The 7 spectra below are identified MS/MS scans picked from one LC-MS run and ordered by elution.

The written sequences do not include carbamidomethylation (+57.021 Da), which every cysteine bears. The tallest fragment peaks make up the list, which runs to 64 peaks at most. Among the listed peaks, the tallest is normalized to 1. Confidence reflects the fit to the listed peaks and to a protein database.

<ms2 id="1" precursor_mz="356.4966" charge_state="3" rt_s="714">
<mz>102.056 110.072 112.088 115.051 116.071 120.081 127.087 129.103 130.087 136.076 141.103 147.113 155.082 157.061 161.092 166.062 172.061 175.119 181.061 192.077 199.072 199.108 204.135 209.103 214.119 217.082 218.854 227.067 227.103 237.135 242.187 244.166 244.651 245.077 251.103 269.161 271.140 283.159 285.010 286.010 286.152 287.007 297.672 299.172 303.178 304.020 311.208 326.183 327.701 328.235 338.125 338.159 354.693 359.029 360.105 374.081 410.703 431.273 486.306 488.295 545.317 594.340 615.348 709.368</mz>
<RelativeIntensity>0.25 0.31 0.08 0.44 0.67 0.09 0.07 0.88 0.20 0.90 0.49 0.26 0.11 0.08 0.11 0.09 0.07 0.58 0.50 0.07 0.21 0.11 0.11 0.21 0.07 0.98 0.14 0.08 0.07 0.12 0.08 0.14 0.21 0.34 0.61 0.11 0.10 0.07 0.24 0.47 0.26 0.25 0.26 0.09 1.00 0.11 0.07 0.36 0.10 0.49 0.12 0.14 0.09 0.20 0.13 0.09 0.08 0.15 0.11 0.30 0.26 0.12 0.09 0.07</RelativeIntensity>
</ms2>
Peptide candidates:
#1 DEDYK(+114.04)QR [99%]
Molecular formula: C43H66N14O18
Error: +0.0 ppm
Protein match: Heterogeneous nuclear ribonucleoprotein U (HNRNPU, Q00839)
Measured neutral mass: 1066.468 Da
Labelled peaks:
- 102.056: immonium E
- 112.088: immonium R-NH3
- 136.076: immonium Y
- 175.119: y1
- 217.082: a2
- 227.067: b2-H2O
- 245.077: b2
- 286.152: y2-NH3
- 303.178: y2
- 354.693: y4 2+
- 360.105: b3
- 545.317: y3

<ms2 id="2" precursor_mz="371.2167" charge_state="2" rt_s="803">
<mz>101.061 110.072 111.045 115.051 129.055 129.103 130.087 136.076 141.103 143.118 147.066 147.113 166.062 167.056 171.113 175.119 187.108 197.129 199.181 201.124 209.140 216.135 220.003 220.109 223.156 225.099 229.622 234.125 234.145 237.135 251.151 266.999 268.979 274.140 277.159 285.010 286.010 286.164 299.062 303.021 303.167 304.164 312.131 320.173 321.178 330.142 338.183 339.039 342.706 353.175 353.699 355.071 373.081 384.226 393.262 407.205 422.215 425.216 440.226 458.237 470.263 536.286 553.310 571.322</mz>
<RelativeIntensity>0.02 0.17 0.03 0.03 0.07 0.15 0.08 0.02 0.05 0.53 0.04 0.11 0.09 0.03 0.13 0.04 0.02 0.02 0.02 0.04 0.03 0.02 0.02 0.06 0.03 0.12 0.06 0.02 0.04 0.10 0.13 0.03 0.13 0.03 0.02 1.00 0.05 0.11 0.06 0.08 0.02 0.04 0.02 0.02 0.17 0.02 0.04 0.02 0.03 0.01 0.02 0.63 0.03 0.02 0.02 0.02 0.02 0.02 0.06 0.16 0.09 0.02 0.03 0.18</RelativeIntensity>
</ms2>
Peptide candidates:
#1 GLLHSSK [99%]
Molecular formula: C32H56N10O10
Error: +1.0 ppm
Measured neutral mass: 740.419 Da
Labelled peaks:
- 110.072: immonium H
- 129.103: y1-H2O
- 130.087: y1-NH3
- 143.118: a2
- 147.113: y1
- 171.113: b2
- 216.135: y2-H2O
- 229.622: y4 2+
- 234.145: y2
- 277.159: y5-H2O 2+
- 286.164: y5 2+
- 303.167: y3-H2O
- 312.131: int HSS
- 320.173: int LHS-H2O
- 321.178: y3
- 338.183: int LHS
- 342.706: y6 2+
- 425.216: int LHSS
- 440.226: y4-H2O
- 458.237: y4
- 553.310: y5-H2O
- 571.322: y5

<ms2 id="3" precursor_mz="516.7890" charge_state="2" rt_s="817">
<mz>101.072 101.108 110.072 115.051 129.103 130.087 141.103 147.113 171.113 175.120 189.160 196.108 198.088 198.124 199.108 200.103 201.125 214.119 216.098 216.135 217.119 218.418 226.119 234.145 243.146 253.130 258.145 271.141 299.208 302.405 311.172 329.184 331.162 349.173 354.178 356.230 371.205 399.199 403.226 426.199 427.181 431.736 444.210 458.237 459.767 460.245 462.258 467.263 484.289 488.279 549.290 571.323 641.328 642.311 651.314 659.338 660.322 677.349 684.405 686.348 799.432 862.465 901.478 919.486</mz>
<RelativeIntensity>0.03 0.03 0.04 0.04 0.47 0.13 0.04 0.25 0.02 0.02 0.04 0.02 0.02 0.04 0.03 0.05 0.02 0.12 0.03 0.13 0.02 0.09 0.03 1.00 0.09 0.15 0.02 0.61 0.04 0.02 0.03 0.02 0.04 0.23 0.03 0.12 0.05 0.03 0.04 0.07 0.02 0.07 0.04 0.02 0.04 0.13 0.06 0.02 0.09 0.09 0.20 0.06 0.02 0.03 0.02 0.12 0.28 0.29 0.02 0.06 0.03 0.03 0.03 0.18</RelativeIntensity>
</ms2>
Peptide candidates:
#1 IK(+114.04)QSIDSK [99%]
Molecular formula: C43H77N13O16
Error: +2.2 ppm
Protein match: Protein BANP (BANP, Q8N9N5)
Measured neutral mass: 1031.563 Da
Labelled peaks:
- 101.072: immonium Q
- 101.108: immonium K
- 129.103: y1-H2O
- 130.087: y1-NH3
- 147.113: y1
- 198.088: int QS-H2O
- 201.125: int SI
- 216.098: int QS
- 216.135: y2-H2O
- 217.119: y2-NH3
- 234.145: y2
- 311.172: int QSI-H2O
- 329.184: int QSI
- 331.162: y3-H2O
- 349.173: y3
- 356.230: b2
- 371.205: int K(+114.04)Q
- 444.210: int QSID
- 458.237: int K(+114.04)QS
- 460.245: y7 2+
- 462.258: y4
- 467.263: b3-NH3
- 484.289: b3
- 549.290: y5
- 571.323: b4
- 659.338: y6-H2O
- 660.322: y6-NH3
- 677.349: y6
- 684.405: b5
- 799.432: b6
- 901.478: y7-H2O
- 919.486: y7

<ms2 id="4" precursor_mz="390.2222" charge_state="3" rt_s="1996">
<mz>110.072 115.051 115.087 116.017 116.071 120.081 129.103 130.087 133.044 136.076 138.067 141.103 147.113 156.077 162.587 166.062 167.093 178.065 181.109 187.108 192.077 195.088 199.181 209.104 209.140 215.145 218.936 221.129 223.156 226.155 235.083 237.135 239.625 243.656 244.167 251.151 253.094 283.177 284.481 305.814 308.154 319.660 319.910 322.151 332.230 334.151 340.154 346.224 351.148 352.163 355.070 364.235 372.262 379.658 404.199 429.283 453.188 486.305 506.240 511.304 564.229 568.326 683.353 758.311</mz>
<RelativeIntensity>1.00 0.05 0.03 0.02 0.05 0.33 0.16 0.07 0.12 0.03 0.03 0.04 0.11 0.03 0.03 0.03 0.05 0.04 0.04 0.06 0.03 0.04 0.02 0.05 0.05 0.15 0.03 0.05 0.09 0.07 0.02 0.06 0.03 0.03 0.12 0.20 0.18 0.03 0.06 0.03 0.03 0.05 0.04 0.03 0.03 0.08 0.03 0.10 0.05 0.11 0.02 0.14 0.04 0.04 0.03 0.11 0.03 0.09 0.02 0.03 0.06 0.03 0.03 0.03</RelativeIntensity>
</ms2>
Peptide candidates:
#1 HLIFGDPK(+114.04)K [90%]
#2 HLIFGDK(+114.04)PK [5%]
The order of two neighbouring residues is in doubt.
Molecular formula: C54H85N15O14
Error: +4.0 ppm
Protein match: Non-structural maintenance of chromosomes element 3 homolog (NSMCE3, Q96MG7)
Measured neutral mass: 1167.645 Da
Labelled peaks for the leading candidate:
- 110.072: immonium H
- 120.081: immonium F
- 129.103: y1-H2O
- 130.087: y1-NH3
- 147.113: y1
- 223.156: a2
- 243.656: y3 2+
- 251.151: b2
- 346.224: b3-H2O
- 364.235: b3
- 486.305: y3
- 511.304: b4
- 568.326: b5
- 683.353: b6
Likely co-fragmented peptide: HDVM(+15.99)AHVHTFGHCCPK (5+), giving y2 244.167, b2 253.094, b3 352.163, y3 404.199, y4 564.229, y6 758.311

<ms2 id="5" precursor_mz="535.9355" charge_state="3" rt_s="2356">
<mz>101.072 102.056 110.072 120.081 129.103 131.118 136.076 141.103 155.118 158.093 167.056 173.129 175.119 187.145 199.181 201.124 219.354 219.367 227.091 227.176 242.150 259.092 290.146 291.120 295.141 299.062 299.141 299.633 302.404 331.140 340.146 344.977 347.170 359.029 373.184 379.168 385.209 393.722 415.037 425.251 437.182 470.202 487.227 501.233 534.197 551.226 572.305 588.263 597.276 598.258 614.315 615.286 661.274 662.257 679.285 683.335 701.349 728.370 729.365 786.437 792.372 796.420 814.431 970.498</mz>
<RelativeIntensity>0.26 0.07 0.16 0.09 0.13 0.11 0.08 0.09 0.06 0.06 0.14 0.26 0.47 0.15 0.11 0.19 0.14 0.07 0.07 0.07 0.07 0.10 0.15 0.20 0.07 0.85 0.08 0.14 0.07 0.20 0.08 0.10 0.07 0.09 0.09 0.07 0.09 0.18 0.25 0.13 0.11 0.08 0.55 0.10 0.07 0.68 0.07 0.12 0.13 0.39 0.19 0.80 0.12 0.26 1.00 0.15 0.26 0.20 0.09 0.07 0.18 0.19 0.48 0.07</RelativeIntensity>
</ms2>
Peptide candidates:
#1 LSK(+114.04)EELIQNM(+15.99)DR [99%]
Molecular formula: C65H112N20O25S
Error: +1.2 ppm
Protein match: Nuclear receptor corepressor 2 (NCOR2, Q9Y618)
Measured neutral mass: 1604.785 Da
Labelled peaks:
- 101.072: immonium Q
- 102.056: immonium E
- 158.093: y1-NH3
- 173.129: a2
- 175.119: y1
- 199.181: int LI-CO
- 201.124: b2
- 227.176: int LI
- 242.150: int IQ
- 259.092: int EE
- 290.146: y2
- 331.140: y5-H2O 2+
- 340.146: y5 2+
- 373.184: y3-CH4SO
- 425.251: b3-H2O
- 437.182: y3
- 487.227: y4-CH4SO
- 501.233: int K(+114.04)EE
- 534.197: y4-NH3
- 551.226: y4
- 572.305: b4
- 588.263: int SK(+114.04)EE
- 614.315: int K(+114.04)EEL
- 615.286: y5-CH4SO
- 661.274: y5-H2O
- 662.257: y5-NH3
- 679.285: y5
- 683.335: b5-H2O
- 701.349: b5
- 728.370: y6-CH4SO
- 786.437: a6
- 792.372: y6
- 796.420: b6-H2O
- 814.431: b6
- 970.498: y8-CH4SO

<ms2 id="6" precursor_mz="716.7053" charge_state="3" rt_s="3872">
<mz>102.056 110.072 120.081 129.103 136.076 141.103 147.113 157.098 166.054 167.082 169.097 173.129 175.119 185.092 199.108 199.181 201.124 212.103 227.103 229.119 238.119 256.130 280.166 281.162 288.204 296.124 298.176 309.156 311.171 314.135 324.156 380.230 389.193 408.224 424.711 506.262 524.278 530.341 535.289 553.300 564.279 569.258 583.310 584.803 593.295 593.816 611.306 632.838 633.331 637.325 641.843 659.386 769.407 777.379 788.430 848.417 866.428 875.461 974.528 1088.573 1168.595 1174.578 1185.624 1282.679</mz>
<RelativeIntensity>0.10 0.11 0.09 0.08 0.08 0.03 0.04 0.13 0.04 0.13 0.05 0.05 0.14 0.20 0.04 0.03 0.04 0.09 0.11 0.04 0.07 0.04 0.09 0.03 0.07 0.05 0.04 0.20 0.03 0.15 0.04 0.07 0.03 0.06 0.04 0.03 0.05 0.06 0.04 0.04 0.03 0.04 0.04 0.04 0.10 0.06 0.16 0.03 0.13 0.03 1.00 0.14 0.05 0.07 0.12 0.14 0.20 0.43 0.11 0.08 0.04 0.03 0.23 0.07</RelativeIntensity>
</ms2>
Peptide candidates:
#1 SPEPSLPSAPPNVSEEK(+114.04)LR [98%]
Molecular formula: C92H150N26O33
Error: +3.8 ppm
Protein match: Solute carrier organic anion transporter family member 4C1 (SLCO4C1, Q6ZQN7)
Measured neutral mass: 2147.094 Da
Labelled peaks:
- 102.056: immonium E
- 141.103: int AP-CO
- 157.098: a2
- 167.082: b2-H2O
- 169.097: int AP
- 173.129: int SL-CO
- 175.119: y1
- 185.092: b2
- 199.108: int PE-CO
- 201.124: int SL
- 212.103: int PN
- 227.103: int PE
- 238.119: int PSA-H2O
- 256.130: int PSA
- 280.166: int PSL-H2O
- 288.204: y2
- 296.124: b3-H2O
- 298.176: int PSL
- 309.156: int PPN
- 311.171: int PNV
- 314.135: b3
- 324.156: int PEP
- 408.224: int PPNV
- 530.341: y3
- 553.300: int PSLPSA
- 564.279: int PSAPPN
- 583.310: a6
- 584.803: y9-NH3 2+
- 593.295: b6-H2O
- 611.306: b6
- 632.838: y10-H2O 2+
- 633.331: y10-NH3 2+
- 641.843: y10 2+
- 659.386: y4
- 769.407: y13 2+
- 777.379: b8-H2O
- 788.430: y5
- 848.417: b9-H2O
- 866.428: b9
- 875.461: y6
- 974.528: y7
- 1088.573: y8
- 1168.595: y9-NH3
- 1174.578: b12
- 1185.624: y9
- 1282.679: y10

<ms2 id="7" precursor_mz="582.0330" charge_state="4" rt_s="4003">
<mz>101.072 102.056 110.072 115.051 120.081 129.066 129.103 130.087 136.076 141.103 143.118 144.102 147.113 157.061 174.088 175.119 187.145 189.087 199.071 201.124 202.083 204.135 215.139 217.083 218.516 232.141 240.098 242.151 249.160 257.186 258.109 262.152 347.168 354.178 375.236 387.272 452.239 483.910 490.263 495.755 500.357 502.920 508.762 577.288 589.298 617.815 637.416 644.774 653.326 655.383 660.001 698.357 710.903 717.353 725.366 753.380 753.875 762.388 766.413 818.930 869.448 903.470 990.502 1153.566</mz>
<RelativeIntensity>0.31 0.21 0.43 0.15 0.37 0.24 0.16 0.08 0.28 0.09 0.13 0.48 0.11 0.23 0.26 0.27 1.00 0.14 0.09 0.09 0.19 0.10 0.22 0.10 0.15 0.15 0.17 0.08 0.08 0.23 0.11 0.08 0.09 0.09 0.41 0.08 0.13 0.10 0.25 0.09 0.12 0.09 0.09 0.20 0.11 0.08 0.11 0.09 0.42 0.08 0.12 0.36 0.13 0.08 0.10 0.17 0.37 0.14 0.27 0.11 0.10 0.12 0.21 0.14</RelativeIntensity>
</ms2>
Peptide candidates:
#1 NSEQETLQK(+114.04)YSHLYDLSR [99%]
Molecular formula: C99H153N29O36
Error: -0.2 ppm
Protein match: NBAS subunit of NRZ tethering complex (NBAS, A2RRP1)
Measured neutral mass: 2324.103 Da
Labelled peaks:
- 101.072: immonium Q
- 102.056: immonium E
- 110.072: immonium H
- 136.076: immonium Y
- 174.088: a2
- 175.119: y1
- 187.145: int TL-CO
- 189.087: int SE-CO
- 199.071: int SE-H2O
- 201.124: int LS
- 202.083: b2
- 215.139: int TL
- 217.083: int SE
- 240.098: int EQ-H2O
- 242.151: int LQ
- 258.109: int EQ
- 262.152: y2
- 375.236: y3
- 452.239: y7 2+
- 490.263: y4
- 495.755: y8 2+
- 577.288: y9 2+
- 653.326: y5
- 698.357: y10 2+
- 753.380: y11-H2O 2+
- 753.875: y11-NH3 2+
- 762.388: y11 2+
- 766.413: y6
- 818.930: y12 2+
- 869.448: y13 2+
- 903.470: y7
- 990.502: y8
- 1153.566: y9

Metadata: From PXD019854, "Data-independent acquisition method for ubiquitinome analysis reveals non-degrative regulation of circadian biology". This sample is of Homo sapiens origin. The sample: strain: U2OS; material: cells; treatment: MG132 (proteasome inhibitor); dose: 10 µM; time: 4 h; medium: DMEM with 10% fetal bovine serum; extract: diGly (K-ε-GG) antibody enrichment; fraction: pool P2. The digesting enzyme was trypsin. For these measurements the instrument was Q Exactive and fragmentation was done by HCD.